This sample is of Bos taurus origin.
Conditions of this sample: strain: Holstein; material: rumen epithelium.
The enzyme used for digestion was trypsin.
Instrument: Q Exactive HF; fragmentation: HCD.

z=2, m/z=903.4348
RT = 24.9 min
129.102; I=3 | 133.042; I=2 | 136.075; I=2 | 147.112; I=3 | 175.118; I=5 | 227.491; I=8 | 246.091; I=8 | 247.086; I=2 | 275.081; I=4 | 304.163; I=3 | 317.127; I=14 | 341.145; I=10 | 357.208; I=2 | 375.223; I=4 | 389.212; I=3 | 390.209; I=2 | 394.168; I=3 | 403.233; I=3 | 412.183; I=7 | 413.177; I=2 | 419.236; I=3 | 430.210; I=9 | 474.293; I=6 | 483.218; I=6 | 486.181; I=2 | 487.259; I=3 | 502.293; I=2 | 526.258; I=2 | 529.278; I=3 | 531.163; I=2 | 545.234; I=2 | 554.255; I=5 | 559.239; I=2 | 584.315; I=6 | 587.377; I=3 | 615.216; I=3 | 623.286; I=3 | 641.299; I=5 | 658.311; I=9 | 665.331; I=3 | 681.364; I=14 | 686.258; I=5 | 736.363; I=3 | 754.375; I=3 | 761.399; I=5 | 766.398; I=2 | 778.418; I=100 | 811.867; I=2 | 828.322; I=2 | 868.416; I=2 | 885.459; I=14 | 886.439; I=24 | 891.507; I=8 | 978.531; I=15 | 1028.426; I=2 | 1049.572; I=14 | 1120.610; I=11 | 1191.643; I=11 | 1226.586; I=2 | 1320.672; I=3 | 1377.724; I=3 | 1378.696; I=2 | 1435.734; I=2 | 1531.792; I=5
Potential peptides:
1. GGC[+57.0215]PGGEAAASLPPPPGGTR 99%
Theoretical neutral mass: 1804.8526 Da
Share of listed intensity explained: 59%
Cleavages seen: 14 of 19
Taxon: Bos taurus
Observed mass: 1804.855 Da
Order taken from the database: G1-C3, P4-G5, G17-T19
Ion assignments:
129.102; I=3 (?) | 133.042; I=2 (imm C(cam)) | 136.075; I=2 (?) | 147.112; I=3 (?) | 175.118; I=5 (y1) | 227.491; I=8 (?) | 246.091; I=8 (?) | 247.086; I=2 (a3) | 275.081; I=4 (b3) | 304.163; I=3 (?) | 317.127; I=14 (?) | 341.145; I=10 (internal PGGE) | 357.208; I=2 (?) | 375.223; I=4 (?) | 389.212; I=3 (?) | 390.209; I=2 (y4) | 394.168; I=3 (?) | 403.233; I=3 (?) | 412.183; I=7 (internal PGGEA) | 413.177; I=2 (?) | 419.236; I=3 (?) | 430.210; I=9 (?) | 474.293; I=6 (?) | 483.218; I=6 (internal PGGEAA) | 486.181; I=2 (b6) | 487.259; I=3 (y5) | 502.293; I=2 (?) | 526.258; I=2 (?) | 529.278; I=3 (?) | 531.163; I=2 (?) | 545.234; I=2 (?) | 554.255; I=5 (?) | 559.239; I=2 (?) | 584.315; I=6 (y6) | 587.377; I=3 (?) | 615.216; I=3 (b7) | 623.286; I=3 (?) | 641.299; I=5 (?) | 658.311; I=9 (?) | 665.331; I=3 (?) | 681.364; I=14 (y7) | 686.258; I=5 (b8) | 736.363; I=3 (?) | 754.375; I=3 (?) | 761.399; I=5 (y8-17) | 766.398; I=2 (y17^2) | 778.418; I=100 (y8) | 811.867; I=2 (?) | 828.322; I=2 (b10) | 868.416; I=2 (?) | 885.459; I=14 (?) | 886.439; I=24 (?) | 891.507; I=8 (y9) | 978.531; I=15 (y10) | 1028.426; I=2 (b12) | 1049.572; I=14 (y11) | 1120.610; I=11 (y12) | 1191.643; I=11 (y13) | 1226.586; I=2 (?) | 1320.672; I=3 (y14) | 1377.724; I=3 (y15) | 1378.696; I=2 (?) | 1435.734; I=2 (?) | 1531.792; I=5 (y17)